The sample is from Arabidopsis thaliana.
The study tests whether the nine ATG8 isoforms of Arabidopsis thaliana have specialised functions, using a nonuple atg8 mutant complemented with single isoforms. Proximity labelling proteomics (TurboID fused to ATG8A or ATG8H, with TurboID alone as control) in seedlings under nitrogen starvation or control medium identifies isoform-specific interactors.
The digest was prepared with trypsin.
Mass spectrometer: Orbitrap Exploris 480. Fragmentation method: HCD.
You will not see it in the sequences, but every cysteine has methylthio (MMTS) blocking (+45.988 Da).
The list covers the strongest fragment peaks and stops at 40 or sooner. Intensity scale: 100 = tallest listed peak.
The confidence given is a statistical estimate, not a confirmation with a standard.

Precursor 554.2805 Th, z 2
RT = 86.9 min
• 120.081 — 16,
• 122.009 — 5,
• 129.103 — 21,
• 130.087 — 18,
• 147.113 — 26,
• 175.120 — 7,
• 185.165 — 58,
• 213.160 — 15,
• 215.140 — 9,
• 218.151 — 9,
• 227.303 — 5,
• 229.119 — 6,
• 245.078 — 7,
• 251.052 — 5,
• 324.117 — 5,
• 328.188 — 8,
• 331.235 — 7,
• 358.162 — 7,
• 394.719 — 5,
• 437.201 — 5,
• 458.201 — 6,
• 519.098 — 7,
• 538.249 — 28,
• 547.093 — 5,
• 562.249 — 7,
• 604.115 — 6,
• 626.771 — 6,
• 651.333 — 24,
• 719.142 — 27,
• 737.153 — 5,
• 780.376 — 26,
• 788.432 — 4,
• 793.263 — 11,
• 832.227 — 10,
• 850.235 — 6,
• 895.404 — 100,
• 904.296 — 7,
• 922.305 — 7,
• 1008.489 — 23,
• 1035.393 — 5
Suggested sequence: VLDELTLCR
Confidence: moderate, 70%
Next best: VLDEITLCR [very weak, 25%]
I/L variants: identical fragment masses.
Measured neutral mass: 1106.546 Da
Fragment matches under the best match: 175.120 = y1, 185.165 = a2, 213.160 = b2, 215.140 = int. LT, 229.119 = int. LD, 245.078 = int. DE, 324.117 = y2, 328.188 = b3, 358.162 = int. LDE, 437.201 = y3, 538.249 = y4, 651.333 = y5, 780.376 = y6, 895.404 = y7, 1008.489 = y8